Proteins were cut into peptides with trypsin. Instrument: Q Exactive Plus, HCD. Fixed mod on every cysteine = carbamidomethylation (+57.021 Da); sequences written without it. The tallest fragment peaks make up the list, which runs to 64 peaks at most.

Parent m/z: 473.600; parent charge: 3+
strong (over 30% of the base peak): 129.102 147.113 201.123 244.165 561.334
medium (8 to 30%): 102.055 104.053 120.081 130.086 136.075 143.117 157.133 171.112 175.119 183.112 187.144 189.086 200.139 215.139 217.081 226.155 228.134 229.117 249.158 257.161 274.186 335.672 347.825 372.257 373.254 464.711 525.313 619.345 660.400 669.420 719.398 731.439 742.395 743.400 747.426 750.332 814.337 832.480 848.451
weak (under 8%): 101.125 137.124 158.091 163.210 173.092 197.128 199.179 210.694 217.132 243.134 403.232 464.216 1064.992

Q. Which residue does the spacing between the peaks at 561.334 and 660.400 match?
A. Difference 99.066, in line with valine (V) (residue mass 99.068).

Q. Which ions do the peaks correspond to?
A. y1 +R (175.119); y2 +V (274.186); y3 +V (373.254); y5 +ST (561.334); y6 +V (660.400); y7 +A (731.439); y8 +T (832.480); b2 +LT (215.139); y1-NH3 (158.091); y2-NH3 (257.161); b2-H2O (197.128); a2 (187.144); imm. E (102.055)

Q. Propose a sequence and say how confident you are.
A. LTSEGVTAVSTVVR - very strong

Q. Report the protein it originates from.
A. Protein kinase domain-containing protein (AXG93_773s1210, A0A176WBX1), residues 758 to 771 (shared; other genes: 1).

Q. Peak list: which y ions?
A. y1, y2, y3, y5, y6, y7 and y8.